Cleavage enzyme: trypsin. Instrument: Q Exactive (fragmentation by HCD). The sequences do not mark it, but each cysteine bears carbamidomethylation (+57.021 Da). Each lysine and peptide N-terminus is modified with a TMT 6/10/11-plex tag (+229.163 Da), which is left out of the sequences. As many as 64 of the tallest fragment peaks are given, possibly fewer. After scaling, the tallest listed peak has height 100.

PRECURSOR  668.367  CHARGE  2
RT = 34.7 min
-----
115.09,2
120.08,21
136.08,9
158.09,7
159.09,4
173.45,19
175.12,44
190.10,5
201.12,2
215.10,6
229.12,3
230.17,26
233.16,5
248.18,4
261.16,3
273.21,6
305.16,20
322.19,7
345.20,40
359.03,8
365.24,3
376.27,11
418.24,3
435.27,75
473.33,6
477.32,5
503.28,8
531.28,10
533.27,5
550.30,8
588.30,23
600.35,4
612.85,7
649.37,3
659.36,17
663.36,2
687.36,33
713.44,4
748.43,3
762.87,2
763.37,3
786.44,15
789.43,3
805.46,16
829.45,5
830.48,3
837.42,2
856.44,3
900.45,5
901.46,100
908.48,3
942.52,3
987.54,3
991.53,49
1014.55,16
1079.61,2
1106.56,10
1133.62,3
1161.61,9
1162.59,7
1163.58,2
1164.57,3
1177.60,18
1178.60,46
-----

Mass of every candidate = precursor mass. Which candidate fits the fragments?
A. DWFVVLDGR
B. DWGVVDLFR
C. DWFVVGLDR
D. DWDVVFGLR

DWGVVDLFR, choice B.

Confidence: firm, 99%
Explained peaks: immonium F (120.08), y1-17 (158.09), immonium W (159.09), y1 (175.12), int. DL-28 (201.12), int. VD (215.10), int. DL (229.12), intact tag (230.17), int. LF-28 (233.16), int. LF (261.16), y2-17 (305.16), y2 (322.19), b1 (345.20), y3-17 (418.24), y3 (435.27), a2 (503.28), b2 (531.28), y4-17 (533.27), y4 (550.30), b3 (588.30), y5 (649.37), parent-18^2+ (659.36), b4 (687.36), y6 (748.43), b5 (786.44), y7 (805.46), b6 (901.46), y8 (991.53), b7 (1014.55), a8 (1133.62), b8 (1161.61)